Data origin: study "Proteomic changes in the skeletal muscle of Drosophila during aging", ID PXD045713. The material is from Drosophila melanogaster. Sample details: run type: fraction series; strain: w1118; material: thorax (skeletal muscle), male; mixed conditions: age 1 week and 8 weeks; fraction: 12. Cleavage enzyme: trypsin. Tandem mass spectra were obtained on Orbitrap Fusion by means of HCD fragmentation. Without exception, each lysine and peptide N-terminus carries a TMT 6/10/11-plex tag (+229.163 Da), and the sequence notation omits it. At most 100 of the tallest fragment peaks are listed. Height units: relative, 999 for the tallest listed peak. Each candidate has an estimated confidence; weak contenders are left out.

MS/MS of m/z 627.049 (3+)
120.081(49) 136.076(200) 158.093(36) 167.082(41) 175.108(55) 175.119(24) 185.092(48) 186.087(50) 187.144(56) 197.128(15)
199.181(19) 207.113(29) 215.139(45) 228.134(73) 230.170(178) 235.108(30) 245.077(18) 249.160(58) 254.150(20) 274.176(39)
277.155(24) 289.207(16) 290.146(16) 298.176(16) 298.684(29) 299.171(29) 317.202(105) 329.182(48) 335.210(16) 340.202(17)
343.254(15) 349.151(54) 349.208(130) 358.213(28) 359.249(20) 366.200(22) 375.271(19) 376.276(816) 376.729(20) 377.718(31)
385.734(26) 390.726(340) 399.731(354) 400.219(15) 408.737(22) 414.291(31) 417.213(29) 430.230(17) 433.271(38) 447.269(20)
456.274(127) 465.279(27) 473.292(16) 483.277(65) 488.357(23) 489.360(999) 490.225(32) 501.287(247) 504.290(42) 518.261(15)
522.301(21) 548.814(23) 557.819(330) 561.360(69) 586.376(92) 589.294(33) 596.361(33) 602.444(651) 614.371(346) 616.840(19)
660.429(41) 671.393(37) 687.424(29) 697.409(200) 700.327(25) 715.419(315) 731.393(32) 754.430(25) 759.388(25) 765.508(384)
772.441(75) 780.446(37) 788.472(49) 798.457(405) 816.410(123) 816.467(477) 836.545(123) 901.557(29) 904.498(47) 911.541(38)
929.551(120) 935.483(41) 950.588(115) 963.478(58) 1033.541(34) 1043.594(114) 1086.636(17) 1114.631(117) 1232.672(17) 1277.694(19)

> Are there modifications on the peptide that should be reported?
No, none to report.

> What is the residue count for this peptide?
Length: 13 residues.

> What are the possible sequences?
SPSLTTLNAYLIK [0.99]

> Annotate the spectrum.
136.076 (immonium Y), 158.093 (int NA-CO), 167.082 (int PS-H2O), 185.092 (int PS), 186.087 (int NA), 187.144 (int LT-CO), 197.128 (int LT-H2O), 207.113 (int AY-CO), 215.139 (int LT), 228.134 (int LN), 230.170 (cleaved tag), 235.108 (int AY), 249.160 (int YL-CO), 277.155 (int YL), 289.207 (a1), 298.176 (int PSL), 299.171 (int LNA), 317.202 (b1), 329.182 (int TLN), 349.151 (int NAY), 359.249 (y1-NH3), 376.276 (y1), 400.219 (int TLNA), 430.230 (int TTLN), 473.292 (a3), 483.277 (b3-H2O), 489.360 (y2), 501.287 (b3), 586.376 (a4), 596.361 (b4-H2O), 602.444 (y3), 614.371 (b4), 687.424 (a5), 697.409 (b5-H2O), 715.419 (b5), 765.508 (y4), 788.472 (a6), 798.457 (b6-H2O), 816.467 (b6), 836.545 (y5), 901.557 (a7), 911.541 (b7-H2O), 929.551 (b7), 950.588 (y6), 1043.594 (b8), 1086.636 (a9), 1114.631 (b9), 1277.694 (b10)

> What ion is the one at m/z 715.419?
Identity of m/z 715.419: b5 - the first 5 residues (SPSLT), charge 1+.

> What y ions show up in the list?
y1, y2, y3, y4, y5 and y6.

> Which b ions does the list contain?
b1, b3, b4, b5, b6, b7, b8, b9 and b10.

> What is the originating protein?
PH-sensitive chloride channel 1, isoform N (pHCl-1, M9PI70), residues 529 to 541 (not unique: other genes encoding it, 1).